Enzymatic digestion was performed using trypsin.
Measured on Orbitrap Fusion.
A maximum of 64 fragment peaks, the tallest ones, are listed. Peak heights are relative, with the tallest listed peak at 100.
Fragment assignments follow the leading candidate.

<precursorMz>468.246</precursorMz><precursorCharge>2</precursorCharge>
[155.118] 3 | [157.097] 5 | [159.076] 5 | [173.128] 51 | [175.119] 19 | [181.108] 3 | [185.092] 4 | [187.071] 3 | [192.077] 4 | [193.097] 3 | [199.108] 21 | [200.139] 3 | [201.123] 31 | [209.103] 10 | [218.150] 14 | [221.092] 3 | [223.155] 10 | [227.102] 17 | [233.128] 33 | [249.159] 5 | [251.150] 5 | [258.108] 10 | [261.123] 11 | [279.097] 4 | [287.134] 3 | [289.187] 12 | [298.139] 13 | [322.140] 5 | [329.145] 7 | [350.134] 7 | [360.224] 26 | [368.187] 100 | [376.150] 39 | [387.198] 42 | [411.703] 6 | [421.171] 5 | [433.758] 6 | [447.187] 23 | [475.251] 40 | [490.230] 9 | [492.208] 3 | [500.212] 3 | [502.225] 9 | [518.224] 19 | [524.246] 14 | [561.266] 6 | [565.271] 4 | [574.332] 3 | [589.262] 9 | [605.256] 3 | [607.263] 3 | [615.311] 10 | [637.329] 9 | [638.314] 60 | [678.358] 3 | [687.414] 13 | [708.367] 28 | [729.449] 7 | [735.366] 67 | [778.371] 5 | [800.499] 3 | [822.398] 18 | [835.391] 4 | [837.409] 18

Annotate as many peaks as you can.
{"y2 +AK": 218.150, "y3 +A": 289.187, "y4 +A": 360.224, "y5 +D": 475.251, "y6 +Y": 638.314, "y7 +P": 735.366, "y7++": 368.187, "y8 +S": 822.398, "y8++": 411.703, "b2 +IS": 201.123, "y2-H2O": 200.139, "a2": 173.128, "int(SP-CO)": 157.097, "int(SP)": 185.092, "int(DA)": 187.071, "int(PY-CO)": 233.128, "int(DAA)": 258.108, "int(PY)": 261.123, "int(YD)": 279.097, "int(DAAA)": 329.145, "int(YDA)": 350.134, "int(PYD)": 376.150, "int(YDAA)": 421.171, "int(PYDA)": 447.187, "int(PYDAA)": 518.224, "int(PYDAAA)": 589.262}

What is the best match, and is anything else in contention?
ISPYDAAAK 99%
Likely co-fragmented peptide: TGYIDPDR (2+, m/z 468.72): b2 159.076, y1 175.119, b3 322.140, y3 387.198, y4 502.225, y5 615.311, y6 778.371, y7 835.391